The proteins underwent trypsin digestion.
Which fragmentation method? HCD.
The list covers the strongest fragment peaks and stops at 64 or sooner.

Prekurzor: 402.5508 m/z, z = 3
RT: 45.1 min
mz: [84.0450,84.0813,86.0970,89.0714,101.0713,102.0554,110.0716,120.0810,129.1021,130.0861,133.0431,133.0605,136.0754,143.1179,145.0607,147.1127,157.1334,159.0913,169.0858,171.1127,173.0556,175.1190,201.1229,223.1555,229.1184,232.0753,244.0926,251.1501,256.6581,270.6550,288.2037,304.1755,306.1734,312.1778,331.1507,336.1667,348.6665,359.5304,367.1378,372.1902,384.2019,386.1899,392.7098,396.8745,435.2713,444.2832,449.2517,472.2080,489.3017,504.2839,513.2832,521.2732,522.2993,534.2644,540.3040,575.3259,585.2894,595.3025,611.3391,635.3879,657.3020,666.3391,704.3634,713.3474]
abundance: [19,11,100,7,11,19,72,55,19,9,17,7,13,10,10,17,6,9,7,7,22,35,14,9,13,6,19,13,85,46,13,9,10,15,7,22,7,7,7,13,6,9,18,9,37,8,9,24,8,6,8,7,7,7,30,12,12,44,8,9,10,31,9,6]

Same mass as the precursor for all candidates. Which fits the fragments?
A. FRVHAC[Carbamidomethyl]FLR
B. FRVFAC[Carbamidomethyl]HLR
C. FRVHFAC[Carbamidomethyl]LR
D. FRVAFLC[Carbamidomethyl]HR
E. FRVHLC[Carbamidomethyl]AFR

Option A: FRVHAC[Carbamidomethyl]FLR. b and y ions matched: 11 for A, 4 for B, 6 for C, 5 for D and 5 for E.

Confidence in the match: near certain, 99%
Peaks accounted for: immonium L/I at 86.10, immonium H at 110.07, immonium F at 120.08, b4^2 at 270.66, y4 at 595.30, y3 at 435.27, y1 at 175.12, y5 at 666.34, b4 at 540.30, immonium C(cam) at 133.04, y2 at 288.20, b5^2 at 306.17, b6^2 at 386.19, b2 at 304.18, p-17^3 at 396.87, b5 at 611.34, y8-17^2 at 521.27, internal AC[Carbamidomethyl] at 232.08